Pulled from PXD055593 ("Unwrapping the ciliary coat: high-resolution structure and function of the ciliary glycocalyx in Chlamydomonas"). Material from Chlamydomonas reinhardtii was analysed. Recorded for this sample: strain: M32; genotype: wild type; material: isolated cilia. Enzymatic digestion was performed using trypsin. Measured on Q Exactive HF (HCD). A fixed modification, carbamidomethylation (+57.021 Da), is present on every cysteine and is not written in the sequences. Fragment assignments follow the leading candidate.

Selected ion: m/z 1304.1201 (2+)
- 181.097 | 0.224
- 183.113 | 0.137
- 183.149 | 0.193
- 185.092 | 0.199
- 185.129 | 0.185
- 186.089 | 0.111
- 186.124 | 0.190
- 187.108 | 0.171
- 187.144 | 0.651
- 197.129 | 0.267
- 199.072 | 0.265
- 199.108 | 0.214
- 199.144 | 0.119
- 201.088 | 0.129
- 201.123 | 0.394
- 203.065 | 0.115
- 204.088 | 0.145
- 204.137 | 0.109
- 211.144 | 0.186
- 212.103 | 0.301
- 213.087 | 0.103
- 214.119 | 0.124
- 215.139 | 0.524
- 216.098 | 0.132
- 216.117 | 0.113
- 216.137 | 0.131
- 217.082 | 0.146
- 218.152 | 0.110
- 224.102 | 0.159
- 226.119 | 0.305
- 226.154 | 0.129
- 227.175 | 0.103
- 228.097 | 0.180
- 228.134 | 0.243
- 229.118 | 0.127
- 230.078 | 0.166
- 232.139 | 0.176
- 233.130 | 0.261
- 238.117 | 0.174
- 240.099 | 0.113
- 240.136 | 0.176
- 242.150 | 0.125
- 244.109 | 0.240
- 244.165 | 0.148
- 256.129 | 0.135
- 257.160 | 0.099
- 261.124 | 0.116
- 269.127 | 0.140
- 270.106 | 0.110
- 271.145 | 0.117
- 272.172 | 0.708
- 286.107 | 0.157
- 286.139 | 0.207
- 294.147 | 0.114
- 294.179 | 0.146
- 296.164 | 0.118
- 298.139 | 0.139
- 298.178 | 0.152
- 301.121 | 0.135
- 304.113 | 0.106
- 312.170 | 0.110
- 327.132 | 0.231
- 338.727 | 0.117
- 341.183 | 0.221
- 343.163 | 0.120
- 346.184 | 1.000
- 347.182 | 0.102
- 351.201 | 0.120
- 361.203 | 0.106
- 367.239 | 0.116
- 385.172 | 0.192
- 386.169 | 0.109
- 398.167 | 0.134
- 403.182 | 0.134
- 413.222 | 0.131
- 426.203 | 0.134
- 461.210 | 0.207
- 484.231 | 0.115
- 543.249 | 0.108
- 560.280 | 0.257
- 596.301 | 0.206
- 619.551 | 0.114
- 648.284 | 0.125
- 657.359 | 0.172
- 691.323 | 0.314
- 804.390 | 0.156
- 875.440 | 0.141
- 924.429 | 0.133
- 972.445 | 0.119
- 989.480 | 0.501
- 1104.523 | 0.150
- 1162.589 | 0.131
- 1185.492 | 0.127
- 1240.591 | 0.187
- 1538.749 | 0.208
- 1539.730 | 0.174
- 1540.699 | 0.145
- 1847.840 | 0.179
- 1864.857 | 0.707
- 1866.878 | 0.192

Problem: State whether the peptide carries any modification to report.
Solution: No modification to report.

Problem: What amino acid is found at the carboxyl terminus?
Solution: R (arginine).

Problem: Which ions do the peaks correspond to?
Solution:
y2 +GR: 232.139
y3 +N: 346.184
y4 +D: 461.210
y5 +V: 560.280
y6 +M: 691.323
y7 +I: 804.390
y8 +A: 875.440
y9 +N: 989.480
y10 +D: 1104.523
y14: 1538.749
y17 +PND: 1864.857
b2 +GW: 244.109
y5-NH3: 543.249
y9-NH3: 972.445
y17-NH3: 1847.840
y17-NH3 2+: 924.429
a2: 216.117
IDG internal: 286.139
PND internal: 327.132
IDN internal: 343.163
VDNG internal: 386.169

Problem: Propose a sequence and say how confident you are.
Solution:
1) GWTIDGLPNDSFSIDNAIMVDNGR | 99%

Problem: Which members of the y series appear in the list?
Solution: y2, y3, y4, y5, y6, y7, y8, y9, y10, y14 and y17.

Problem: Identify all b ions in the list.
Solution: b2.

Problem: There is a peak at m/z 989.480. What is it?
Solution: Peak at m/z 989.480, assigned y9: the last 9 residues (NAIMVDNGR), charge 1+.

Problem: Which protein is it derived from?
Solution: AAA+ ATPase domain-containing protein (CHLRE_02g107050v5, A0A2K3E2P7), residues 3091 to 3114.